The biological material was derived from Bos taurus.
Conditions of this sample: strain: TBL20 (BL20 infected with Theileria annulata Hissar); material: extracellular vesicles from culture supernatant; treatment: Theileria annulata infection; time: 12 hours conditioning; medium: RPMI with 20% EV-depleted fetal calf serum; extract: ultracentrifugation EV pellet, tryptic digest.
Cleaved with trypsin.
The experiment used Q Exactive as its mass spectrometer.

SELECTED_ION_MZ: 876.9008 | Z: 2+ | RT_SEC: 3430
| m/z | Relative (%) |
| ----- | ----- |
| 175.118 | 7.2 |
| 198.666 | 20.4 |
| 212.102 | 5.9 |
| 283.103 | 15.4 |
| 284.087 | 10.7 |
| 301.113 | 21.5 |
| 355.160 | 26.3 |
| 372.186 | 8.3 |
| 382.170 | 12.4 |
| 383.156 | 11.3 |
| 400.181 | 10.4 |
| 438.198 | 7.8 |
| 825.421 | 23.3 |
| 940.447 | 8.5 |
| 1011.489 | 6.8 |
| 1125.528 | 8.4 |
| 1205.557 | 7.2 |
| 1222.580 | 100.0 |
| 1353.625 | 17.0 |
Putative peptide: QGDVMPNADSTWYLR
Estimated confidence: 99%
Elemental formula: C76H113N21O25S
Error: -3.8 ppm
Explained intensity: 83%
Neutral mass: 1751.787 Da
Residues the ladder does not order: Q1-D3, S10-L14
Identified fragments: y1 at 175.118 | y6 at 825.421 | y7 at 940.447 | y8 at 1011.489 | y9 at 1125.528 | y10 at 1222.580 | y11 at 1353.625 | b3 at 301.113 | b4 at 400.181 | y10-NH3 at 1205.557 | b3-H2O at 283.103 | b3-NH3 at 284.087 | b4-H2O at 382.170 | b4-NH3 at 383.156 | a4 at 372.186 | PN internal at 212.102